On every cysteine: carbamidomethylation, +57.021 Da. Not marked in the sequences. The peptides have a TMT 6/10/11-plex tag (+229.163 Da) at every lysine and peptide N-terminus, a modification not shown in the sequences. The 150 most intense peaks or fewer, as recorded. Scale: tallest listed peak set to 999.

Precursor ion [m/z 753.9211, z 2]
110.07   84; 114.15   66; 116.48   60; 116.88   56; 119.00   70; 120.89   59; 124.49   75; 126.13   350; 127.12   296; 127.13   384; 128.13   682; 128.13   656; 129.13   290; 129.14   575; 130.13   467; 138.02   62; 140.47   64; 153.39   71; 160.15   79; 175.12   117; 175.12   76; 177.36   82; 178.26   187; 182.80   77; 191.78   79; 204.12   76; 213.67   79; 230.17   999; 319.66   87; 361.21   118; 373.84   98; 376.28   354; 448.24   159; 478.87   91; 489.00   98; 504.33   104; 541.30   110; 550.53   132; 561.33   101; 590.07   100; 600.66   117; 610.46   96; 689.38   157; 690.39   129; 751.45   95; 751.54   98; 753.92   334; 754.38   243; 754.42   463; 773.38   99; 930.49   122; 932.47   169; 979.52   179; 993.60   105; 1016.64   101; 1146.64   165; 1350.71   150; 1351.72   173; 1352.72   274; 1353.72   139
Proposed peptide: MSLQQDQAK
Confidence: confident, 99%
PTMs: only the fixed ones; Chemical formula: C58[13C]8H113N15[15N]2O20S; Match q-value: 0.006; Organism: Homo sapiens; Precursor neutral mass: 1505.828 Da; Order not fixed by the main ion series: Q5-D6, Q7-A8
Fragment assignments: 230.17 -> tag ion, 128.13 -> reporter, 128.13 -> reporter, 129.14 -> reporter, 130.13 -> reporter, 754.42 -> parent^2 iso1, 127.13 -> reporter, 376.28 -> y1, 126.13 -> reporter, 753.92 -> parent^2, 127.12 -> reporter, 129.13 -> reporter, 932.47 -> b6, 1146.64 -> y8, 448.24 -> b2, 689.38 -> b4, 690.39 -> b4 iso1, 361.21 -> b1, 561.33 -> b3

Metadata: The study's record names Homo sapiens and Bos taurus. The proteins were cleaved with trypsin. The instrument in this experiment was Orbitrap Fusion Lumos; ions were fragmented by HCD.